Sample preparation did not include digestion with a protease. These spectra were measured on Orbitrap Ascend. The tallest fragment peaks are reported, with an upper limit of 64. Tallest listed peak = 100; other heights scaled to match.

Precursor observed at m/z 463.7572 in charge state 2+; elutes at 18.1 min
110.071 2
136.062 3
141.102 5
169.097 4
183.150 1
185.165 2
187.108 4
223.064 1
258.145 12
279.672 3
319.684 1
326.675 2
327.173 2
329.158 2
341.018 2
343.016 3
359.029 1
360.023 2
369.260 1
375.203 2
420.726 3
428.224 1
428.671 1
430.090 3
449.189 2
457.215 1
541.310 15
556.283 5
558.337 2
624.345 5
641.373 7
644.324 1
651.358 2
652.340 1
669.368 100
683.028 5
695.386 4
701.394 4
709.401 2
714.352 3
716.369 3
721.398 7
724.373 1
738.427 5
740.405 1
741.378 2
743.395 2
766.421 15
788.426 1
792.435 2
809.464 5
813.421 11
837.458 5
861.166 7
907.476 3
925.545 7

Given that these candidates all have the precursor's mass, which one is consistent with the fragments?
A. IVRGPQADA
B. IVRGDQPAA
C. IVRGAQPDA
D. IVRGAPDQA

The answer is B.

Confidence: 0.99
Ion assignments:
ion	m/z
internal-PA-CO	141.102
internal-PA	169.097
a2	185.165
y3	258.145
b6-NH3²⁺	326.675
internal-RGD	329.158
b3	369.260
b7-NH3²⁺	375.203
internal-VRGD	428.224
internal-RGDQ	457.215
b5	541.310
a6	641.373
b6-H2O	651.358
b6-NH3	652.340
b6	669.368
y7	714.352
a7	738.427
b7	766.421
a8	809.464
y8	813.421
b8	837.458